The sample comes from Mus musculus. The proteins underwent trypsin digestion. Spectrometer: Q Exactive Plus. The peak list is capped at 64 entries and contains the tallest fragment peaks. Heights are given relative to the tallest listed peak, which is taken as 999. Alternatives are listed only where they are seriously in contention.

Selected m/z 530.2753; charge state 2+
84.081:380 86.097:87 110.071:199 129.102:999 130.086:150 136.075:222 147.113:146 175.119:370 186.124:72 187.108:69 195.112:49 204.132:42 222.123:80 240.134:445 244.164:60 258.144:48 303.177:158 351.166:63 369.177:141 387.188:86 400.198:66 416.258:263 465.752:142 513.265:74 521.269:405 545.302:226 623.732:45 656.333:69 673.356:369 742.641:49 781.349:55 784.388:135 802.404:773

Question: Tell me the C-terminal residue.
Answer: It is arginine (R).

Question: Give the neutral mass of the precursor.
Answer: M = (m/z − 1.00728) × 2 = 1058.536 Da.

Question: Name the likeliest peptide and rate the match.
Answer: EKEQELQR [confident, 99%]

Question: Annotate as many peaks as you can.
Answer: K-NH3 immonium (84.081), L/I immonium (86.097), y1 (175.119), b2-H2O (240.134), b2 (258.144), y2 (303.177), b3-H2O (369.177), b3 (387.188), y3 (416.258), y7++ (465.752), precursor-H2O++ (521.269), y4 (545.302), y5-NH3 (656.333), y5 (673.356), y6-H2O (784.388), y6 (802.404)

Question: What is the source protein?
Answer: Protein PRRC2C (Prrc2c, Q3TLH4), residues 551 to 558.

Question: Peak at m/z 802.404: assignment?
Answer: It is y6 at m/z 802.404: the last 6 residues (EQELQR), charge 1+.

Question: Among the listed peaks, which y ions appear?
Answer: y1, y2, y3, y4, y5, y6 and y7.

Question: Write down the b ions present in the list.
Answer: b2 and b3.